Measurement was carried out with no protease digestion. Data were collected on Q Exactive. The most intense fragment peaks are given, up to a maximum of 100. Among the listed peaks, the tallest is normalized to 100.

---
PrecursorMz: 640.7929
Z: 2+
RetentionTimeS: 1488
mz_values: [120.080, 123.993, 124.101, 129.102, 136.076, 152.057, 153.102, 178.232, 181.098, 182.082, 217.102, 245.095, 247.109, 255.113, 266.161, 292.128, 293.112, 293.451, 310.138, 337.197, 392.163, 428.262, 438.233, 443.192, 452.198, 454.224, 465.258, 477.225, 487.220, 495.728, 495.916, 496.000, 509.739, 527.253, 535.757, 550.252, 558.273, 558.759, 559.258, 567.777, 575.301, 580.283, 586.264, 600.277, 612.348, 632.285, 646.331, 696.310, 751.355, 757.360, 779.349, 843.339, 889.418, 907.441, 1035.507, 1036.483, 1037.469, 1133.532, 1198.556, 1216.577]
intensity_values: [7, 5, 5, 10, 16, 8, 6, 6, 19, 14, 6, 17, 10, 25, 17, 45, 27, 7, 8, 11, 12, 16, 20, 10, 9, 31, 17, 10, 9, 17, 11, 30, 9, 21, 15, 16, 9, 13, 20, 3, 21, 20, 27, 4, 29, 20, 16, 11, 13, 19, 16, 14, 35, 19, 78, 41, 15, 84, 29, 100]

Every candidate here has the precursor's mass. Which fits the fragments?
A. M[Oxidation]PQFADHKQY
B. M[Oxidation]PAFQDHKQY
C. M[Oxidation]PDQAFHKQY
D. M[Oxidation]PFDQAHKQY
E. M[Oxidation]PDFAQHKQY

Chosen: D (M[Oxidation]PFDQAHKQY).

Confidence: 0.99
Assigned peaks: 120.08 -> imm. F, 136.08 -> imm. Y, 181.10 -> b2-CH4SO, 182.08 -> y1, 217.10 -> a2, 245.10 -> b2, 292.13 -> y2-H2O, 293.11 -> y2-NH3, 310.14 -> y2, 337.20 -> AHK internal, 392.16 -> b3, 438.23 -> y3, 443.19 -> b4-CH4SO, 465.26 -> QAHK internal, 477.23 -> b8-H2O²⁺, 509.74 -> y8-H2O²⁺, 550.25 -> b9²⁺, 558.27 -> y4-NH3, 558.76 -> y9-NH3²⁺, 575.30 -> y4, 632.29 -> p-NH3²⁺, 646.33 -> y5, 696.31 -> PFDQAH internal, 757.36 -> y6-NH3, 779.35 -> b7-CH4SO, 843.34 -> b7, 889.42 -> y7, 907.44 -> b8-CH4SO, 1036.48 -> y8, 1133.53 -> y9